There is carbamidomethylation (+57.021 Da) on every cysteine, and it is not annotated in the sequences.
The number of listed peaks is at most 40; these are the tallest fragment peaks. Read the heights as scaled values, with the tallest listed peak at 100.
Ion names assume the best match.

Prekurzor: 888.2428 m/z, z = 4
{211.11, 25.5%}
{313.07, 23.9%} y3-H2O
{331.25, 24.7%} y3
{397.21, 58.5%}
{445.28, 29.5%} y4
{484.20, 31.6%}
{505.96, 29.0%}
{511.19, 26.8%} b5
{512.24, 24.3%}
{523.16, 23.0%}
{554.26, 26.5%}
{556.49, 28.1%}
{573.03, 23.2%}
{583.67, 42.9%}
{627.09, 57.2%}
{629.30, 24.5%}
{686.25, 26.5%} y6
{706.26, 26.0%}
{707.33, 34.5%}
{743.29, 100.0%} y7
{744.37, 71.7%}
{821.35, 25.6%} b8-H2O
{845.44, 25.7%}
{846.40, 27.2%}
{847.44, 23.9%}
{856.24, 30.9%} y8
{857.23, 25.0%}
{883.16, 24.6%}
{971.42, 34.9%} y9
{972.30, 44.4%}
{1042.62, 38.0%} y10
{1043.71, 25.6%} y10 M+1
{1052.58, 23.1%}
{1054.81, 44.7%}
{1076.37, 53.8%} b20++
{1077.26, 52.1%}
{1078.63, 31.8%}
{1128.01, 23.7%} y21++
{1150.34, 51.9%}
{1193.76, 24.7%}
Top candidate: GIGPWTVQNVLMFGLGRPNLFPLADIGLQNAIK 0.90
Molecular formula: C165H261N43O42S | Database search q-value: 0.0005 | Source protein: Putative DNA-3-methyladenine glycosylase YfjP (yfjP, O31544) | Residues: 218-250 | Protein's organism: Bacillus subtilis | Observed mass: 3548.942 Da

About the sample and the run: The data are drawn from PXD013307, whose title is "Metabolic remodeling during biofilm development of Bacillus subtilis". The sample originates from Bacillus subtilis subsp. subtilis NCIB 3610 = ATCC 6051 = DSM 10. Sample conditions: strain: NCIB 3610; material: pellicle biofilm cells; time: 28 h. For digestion, trypsin was used. The fragmentation method was HCD. Fragment m/z values are accurate only to about 0.5.